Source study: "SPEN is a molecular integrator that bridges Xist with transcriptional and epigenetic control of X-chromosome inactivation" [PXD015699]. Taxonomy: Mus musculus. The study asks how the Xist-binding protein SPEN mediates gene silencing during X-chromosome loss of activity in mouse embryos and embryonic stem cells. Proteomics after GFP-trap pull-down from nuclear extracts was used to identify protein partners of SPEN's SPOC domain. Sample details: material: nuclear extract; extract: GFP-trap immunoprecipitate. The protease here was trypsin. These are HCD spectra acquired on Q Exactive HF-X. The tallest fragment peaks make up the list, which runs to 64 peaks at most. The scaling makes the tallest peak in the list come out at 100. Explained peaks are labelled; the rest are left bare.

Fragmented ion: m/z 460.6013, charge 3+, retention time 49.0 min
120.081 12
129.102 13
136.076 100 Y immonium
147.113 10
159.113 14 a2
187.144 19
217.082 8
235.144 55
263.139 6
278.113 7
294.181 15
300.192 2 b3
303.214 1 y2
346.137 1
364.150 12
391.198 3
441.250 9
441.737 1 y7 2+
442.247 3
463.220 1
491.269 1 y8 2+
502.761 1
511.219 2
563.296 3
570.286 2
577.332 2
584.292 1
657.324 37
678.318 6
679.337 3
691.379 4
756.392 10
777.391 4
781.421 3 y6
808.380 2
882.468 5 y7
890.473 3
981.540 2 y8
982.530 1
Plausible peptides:
* SVLVVTYSDLKR [90%]
Mods: none; Elemental formula: C62H106N16O19; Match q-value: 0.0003; From protein: PAN2-PAN3 deadenylation complex subunit Pan3 (Pan3, Q640Q5); Taxon: Mus musculus; Precursor neutral mass: 1378.782 Da; Residues the ladder does not order: S1-L3, Y7-L10, K11-R12